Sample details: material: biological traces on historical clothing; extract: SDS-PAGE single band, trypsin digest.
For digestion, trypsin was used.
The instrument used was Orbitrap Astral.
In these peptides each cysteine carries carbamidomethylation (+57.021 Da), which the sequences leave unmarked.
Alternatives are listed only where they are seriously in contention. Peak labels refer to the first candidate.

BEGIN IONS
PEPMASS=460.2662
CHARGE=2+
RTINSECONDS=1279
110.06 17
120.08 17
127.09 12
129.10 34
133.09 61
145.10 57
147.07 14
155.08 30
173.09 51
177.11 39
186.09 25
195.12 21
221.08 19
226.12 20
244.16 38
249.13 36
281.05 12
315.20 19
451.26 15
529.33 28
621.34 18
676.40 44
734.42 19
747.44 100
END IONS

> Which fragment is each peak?
* 244.16 = y2 +PK
* 315.20 = y3 +A
* 529.33 = y5 +TL
* 676.40 = y6 +F
* 747.44 = y7 +A
* 173.09 = b2 +AT
* 129.10 = y1-H2O
* 155.08 = b2-H2O
* 226.12 = b3-H2O
* 145.10 = a2
* 451.26 = prec-H2O 2+
* 120.08 = F immonium

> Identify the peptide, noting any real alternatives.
{"ATAFTLAPK": "high, 99%"}

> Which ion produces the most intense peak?
Ion: y7. m/z: 747.44. Corresponds to the last 7 residues (AFTLAPK), charge 1+.